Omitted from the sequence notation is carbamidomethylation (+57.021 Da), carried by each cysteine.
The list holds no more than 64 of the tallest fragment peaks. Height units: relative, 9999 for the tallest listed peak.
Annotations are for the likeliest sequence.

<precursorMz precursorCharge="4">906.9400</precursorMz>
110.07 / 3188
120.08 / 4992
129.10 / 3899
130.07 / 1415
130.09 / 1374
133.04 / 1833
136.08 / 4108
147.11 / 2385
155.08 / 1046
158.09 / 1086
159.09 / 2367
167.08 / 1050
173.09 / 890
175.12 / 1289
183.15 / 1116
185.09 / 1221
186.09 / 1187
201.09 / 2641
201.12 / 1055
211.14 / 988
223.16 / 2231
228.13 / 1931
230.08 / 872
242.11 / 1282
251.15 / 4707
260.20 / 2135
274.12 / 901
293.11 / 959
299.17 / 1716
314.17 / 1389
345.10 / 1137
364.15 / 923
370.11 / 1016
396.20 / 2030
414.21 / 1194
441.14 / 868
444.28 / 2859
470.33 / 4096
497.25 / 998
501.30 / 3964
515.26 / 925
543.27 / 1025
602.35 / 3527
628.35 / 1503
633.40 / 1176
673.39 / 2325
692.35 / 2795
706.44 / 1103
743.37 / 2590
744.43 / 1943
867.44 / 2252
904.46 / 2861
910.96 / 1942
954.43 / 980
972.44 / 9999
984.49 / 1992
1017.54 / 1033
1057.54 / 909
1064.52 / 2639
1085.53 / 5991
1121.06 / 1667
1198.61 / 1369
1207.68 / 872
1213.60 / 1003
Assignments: 147.11 is y1 +K, 260.20 is y2 +I, 444.28 is y4 +PS, 501.30 is y5 +G, 602.35 is y6 +T, 673.39 is y7 +A, 744.43 is y8 +A, 904.46 is y9 +C, 1017.54 is y10 +L, 867.44 is y15++, 910.96 is y16++ +S, 984.49 is y17++ +F, 1064.52 is y18++ +C, 1121.06 is y19++ +L, 1213.60 is y21++ +NA, 251.15 is b2 +HL, 414.21 is b3 +Y, 515.26 is b4 +T, 628.35 is b5 +L, 743.37 is b6 +D, 972.44 is b9 +GGD, 1085.53 is b10 +I, 543.27 is b10++, 1198.61 is b11 +I, 692.35 is b13++ +NA, 129.10 is y1-H2O, 130.09 is y1-NH3, 396.20 is b3-H2O, 497.25 is b4-H2O, 954.43 is b9-H2O, 223.16 is a2, 1057.54 is a10, 155.08 is int GP, 158.09 is int NA-CO, 167.08 is int SP-H2O, 173.09 is int AT, 185.09 is int SP, 186.09 is int NA, 201.12 is int SI, 228.13 is int IN, 230.08 is int DGG, 242.11 is int GPS, 274.12 is int LC, 299.17 is int INA, 345.10 is int DGGD, 110.07 is imm H, 120.08 is imm F, 133.04 is imm C(cam), 136.08 is imm Y, 159.09 is imm W
ID: HLYTLDGGDIINALCFSPNRYWLCAATGPSIK at M+1
Estimated confidence: very likely, 85%
Runners-up: other - long shot, 15%
Elemental formula: C163H247N43O47S2; Matched intensity: 85%; Cleavages seen: 22 of 31; Taxon: Homo sapiens; Observed mass: 3623.731 Da (M+1 peak); Residues whose order the peaks leave open: H1-L2, G7-D9, N12-A13, P18-W22, P29-S30

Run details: Organism: Homo sapiens. Experimental condition: material: peripheral blood mononuclear cells; treatment: inflammatory stimulation plus dexamethasone; extract: nuclear proteins; method: Q Exactive LC-MS/MS. Proteolysis was carried out with trypsin. The spectra were recorded with HCD fragmentation.